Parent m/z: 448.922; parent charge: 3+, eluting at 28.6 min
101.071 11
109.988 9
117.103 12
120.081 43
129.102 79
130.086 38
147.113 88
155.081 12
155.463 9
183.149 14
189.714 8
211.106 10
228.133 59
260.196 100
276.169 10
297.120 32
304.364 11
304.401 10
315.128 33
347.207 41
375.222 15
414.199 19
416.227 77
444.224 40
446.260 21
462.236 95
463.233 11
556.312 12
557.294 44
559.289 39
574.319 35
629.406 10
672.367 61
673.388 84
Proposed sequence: KFADPIVQADIK
Certainty: 99%
Alternative assignments: none
PTMs: none | Chemical formula: C62H101N15O18 | Monoisotopic mass: 1343.7449 Da | Share of listed intensity explained: 81% | Backbone bonds with an ion: 10 of 11 | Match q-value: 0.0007 | Measured neutral mass: 1343.744 Da
Fragment matches: 147.113 y1, 260.196 y2, 375.222 y3, 446.260 y4, 574.319 y5, 673.388 y6, 276.169 b2, 347.207 b3, 462.236 b4, 559.289 b5, 672.367 b6, 129.102 y1-H2O, 130.086 y1-NH3, 556.312 y5-H2O, 557.294 y5-NH3, 444.224 b4-H2O, 228.133 internal VQ, 315.128 internal QAD, 414.199 internal VQAD, 101.071 Imm-Q, 120.081 Imm-F

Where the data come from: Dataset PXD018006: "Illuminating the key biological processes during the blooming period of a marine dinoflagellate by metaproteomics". The sample was obtained from Prorocentrum donghaiense. Enzyme used for proteolysis: trypsin. How were the spectra acquired? On Q Exactive HF, using HCD.